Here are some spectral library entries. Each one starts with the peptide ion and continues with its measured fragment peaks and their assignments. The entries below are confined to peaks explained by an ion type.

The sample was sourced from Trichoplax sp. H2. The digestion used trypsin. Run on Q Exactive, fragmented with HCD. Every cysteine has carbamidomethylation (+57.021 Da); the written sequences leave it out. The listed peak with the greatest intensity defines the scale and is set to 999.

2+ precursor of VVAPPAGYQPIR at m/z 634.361
101.071 43 immonium Q
136.076 196 immonium Y
141.102 332 internal AP-CO
169.097 116 internal AP
171.149 239 a_2
175.118 108 y_1
199.144 264 b_2
270.180 75 b_3
385.254 31 y_3
451.248 302 y_8++
499.774 999 y_9++
535.297 24 y_10++
733.397 73 y_6
804.433 35 y_7
901.489 322 y_8
998.548 151 y_9
Posterior probability: 0.99

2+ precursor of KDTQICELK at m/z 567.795
84.045 117 immonium E-H2O
84.081 999 immonium K-NH3
86.097 163 immonium L/I
101.071 40 immonium Q
101.108 51 a_1
129.102 799 y_1-H2O
130.086 138 y_1-NH3
147.113 247 y_1
226.117 59 b_2-H2O
227.101 32 b_2-NH3
244.129 31 b_2
260.197 195 y_2
549.273 107 y_4
559.284 128 parent-NH3++
662.351 41 y_5
891.456 168 y_7
1006.479 190 y_8
Posterior probability: 0.99

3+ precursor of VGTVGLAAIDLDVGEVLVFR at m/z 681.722
157.134 59 internal LA-CO
171.112 76 internal GL
175.118 269 y_1
185.128 85 internal LA
185.165 66 internal VL-CO
187.071 101 internal GE
201.123 284 internal TV
213.159 73 internal VL
229.117 254 internal ID
258.145 58 b_3
286.138 109 internal VGE
313.185 84 internal GLAA
322.186 326 y_2
344.145 227 internal DLD
410.237 64 y_7++
421.255 400 y_3
509.306 75 b_6-H2O
534.339 713 y_4
580.344 86 b_7-H2O
598.351 60 b_7
633.408 414 y_5
651.380 101 b_8-H2O
669.391 79 b_8
762.450 212 y_6
819.467 999 y_7
897.498 87 b_10
918.542 239 y_8
1033.561 244 y_9
1125.620 166 b_12
Posterior probability: 0.98

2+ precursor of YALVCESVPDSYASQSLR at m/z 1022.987
175.119 28 y_1
207.113 43 a_2
235.107 252 b_2
260.104 47 internal VC
288.202 27 y_2
290.078 44 internal CE
348.192 238 b_3
375.232 40 y_3
389.150 35 internal VCE
419.266 50 a_4
447.260 62 b_4
1123.536 999 y_10
1309.638 164 y_12
1598.720 62 y_14
Posterior probability: 0.99

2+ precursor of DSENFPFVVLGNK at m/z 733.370
102.055 193 immonium E
120.081 289 immonium F
129.102 126 y_1-H2O
130.086 60 y_1-NH3
147.112 58 y_1
175.071 217 a_2
185.055 129 b_2-H2O
203.066 192 b_2
314.098 245 b_3-H2O
318.177 391 y_3
344.195 181 internal PFV
428.141 148 b_4-H2O
431.260 374 y_4
437.261 61 y_8++
443.265 67 internal PFVV
446.151 189 b_4
530.328 214 y_5
556.346 122 internal PFVVL
593.218 269 b_5
629.398 117 y_6
776.461 116 y_7
873.517 999 y_8
1134.626 138 y_10
Posterior probability: 0.99